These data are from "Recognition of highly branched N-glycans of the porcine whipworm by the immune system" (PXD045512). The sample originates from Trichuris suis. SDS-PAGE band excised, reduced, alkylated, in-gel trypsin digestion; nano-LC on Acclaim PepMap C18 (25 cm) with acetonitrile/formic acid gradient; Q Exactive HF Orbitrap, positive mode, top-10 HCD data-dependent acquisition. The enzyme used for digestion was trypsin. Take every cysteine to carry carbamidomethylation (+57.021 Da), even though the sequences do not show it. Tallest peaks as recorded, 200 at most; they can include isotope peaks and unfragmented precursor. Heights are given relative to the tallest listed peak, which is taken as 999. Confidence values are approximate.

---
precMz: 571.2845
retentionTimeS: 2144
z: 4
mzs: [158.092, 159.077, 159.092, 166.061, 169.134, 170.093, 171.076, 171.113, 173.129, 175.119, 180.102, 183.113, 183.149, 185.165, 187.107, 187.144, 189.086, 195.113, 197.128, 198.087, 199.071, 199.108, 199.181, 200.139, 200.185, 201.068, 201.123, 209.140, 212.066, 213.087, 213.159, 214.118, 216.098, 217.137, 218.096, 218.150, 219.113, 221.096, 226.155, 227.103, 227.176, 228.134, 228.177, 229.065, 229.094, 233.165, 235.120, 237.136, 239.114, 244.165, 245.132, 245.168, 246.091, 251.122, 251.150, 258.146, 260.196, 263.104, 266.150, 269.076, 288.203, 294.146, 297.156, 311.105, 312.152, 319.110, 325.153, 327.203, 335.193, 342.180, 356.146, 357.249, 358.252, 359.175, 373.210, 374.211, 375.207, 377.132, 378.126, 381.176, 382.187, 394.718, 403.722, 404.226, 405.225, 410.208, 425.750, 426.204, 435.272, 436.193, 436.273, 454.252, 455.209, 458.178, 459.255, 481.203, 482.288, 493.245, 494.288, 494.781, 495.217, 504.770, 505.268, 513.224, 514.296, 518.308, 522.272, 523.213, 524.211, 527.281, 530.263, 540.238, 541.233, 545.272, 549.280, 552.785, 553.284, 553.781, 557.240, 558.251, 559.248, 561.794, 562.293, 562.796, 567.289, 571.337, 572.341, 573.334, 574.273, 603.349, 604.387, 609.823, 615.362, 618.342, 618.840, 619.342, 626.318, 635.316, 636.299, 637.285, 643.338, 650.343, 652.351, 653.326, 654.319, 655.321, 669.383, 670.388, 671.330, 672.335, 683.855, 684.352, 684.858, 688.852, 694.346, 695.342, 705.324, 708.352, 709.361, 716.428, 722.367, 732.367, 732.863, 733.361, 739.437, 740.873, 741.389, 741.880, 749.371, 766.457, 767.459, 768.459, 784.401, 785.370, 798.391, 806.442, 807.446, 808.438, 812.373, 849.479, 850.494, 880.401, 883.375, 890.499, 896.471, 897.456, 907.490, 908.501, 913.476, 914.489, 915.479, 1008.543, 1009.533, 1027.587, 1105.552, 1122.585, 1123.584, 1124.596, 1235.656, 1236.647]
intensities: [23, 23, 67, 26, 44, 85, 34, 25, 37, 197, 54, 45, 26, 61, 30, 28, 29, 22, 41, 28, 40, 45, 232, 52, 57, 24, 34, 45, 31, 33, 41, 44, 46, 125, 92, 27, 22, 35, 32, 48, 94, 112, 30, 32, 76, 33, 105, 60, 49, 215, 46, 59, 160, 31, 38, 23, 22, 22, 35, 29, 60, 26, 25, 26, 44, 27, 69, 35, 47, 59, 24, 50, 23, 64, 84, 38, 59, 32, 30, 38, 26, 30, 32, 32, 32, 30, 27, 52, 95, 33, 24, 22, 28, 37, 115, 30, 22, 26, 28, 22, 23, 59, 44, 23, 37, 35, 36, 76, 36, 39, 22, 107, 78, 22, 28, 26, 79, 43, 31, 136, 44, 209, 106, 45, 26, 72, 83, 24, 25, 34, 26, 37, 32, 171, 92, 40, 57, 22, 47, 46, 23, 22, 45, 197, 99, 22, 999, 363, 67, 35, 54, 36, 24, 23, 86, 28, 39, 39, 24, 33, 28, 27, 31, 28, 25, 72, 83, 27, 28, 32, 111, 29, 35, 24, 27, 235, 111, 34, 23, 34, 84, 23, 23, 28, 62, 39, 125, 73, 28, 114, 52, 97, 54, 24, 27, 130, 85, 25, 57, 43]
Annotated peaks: 175.119: y1 +R, 288.203: y2 +I, 435.272: y3 +F, 669.383: y5 +PH, 335.193: y5++, 806.442: y6 +H, 403.722: y6++, 907.490: y7 +T, 454.252: y7++, 1008.543: y8 +T, 504.770: y8++, 1122.585: y9 +N, 561.794: y9++, 1235.656: y10 +L, 618.342: y10++, 683.855: y11++ +M, 740.873: y12++ +N, 558.251: b5, 671.330: b6 +L, 158.092: y1-NH3, 652.351: y5-NH3, 1105.552: y9-NH3, 552.785: y9-H2O++, 553.284: y9-NH3++, 609.823: y10-NH3++, 732.367: y12-NH3++, 199.071: b2-H2O, 312.152: b3-H2O, 426.204: b4-H2O, 540.238: b5-H2O, 653.326: b6-H2O, 189.086: a2, 643.338: a6, 173.129: int. SL-CO, 183.113: int. SL-H2O, 198.087: int. NT-H2O, 200.139: int. LN-CO, 201.123: int. SL, 216.098: int. NT, 217.137: int. LM-CO, 218.096: int. MN-CO, 228.134: int. LN, 229.094: int. NN, 235.120: int. HP, 239.114: int. TH, 245.132: int. LM, 246.091: int. MN, 342.180: int. LNN, 359.175: int. NLM, 377.132: int. MNM, 382.187: int. PHF, 404.226: y6++ M+1, 436.273: y3 M+1, 505.268: y8++ M+1, 553.781: y9-NH3++ M+1, 562.293: y9++ M+1, 562.796: y9++ M+2, 618.840: y10++ M+1, 619.342: y10++ M+2, 670.388: y5 M+1, 672.335: b6 M+1, 684.352: y11++ M+1, 684.858: y11++ M+2, 732.863: y12-NH3++ M+1, 733.361: y12-NH3++ M+2, 807.446: y6 M+1, 908.501: y7 M+1, 1123.584: y9 M+1, 1124.596: y9 M+2
Ranked matches:
* ESLNNLMNMLNTTHPHFIR (firm, 99%)
Modifications: none
Error: -0.3 ppm
Share of listed intensity explained: 52%
Cleavages seen: 13 of 18
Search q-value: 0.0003
Protein: Myosin-3 (M513_03222, A0A085MX24)
Protein positions: 666-684
Taxon: Trichuris suis
Precursor neutral mass: 2281.109 Da
Order not fixed by the main ion series: E1-N5, P15-H16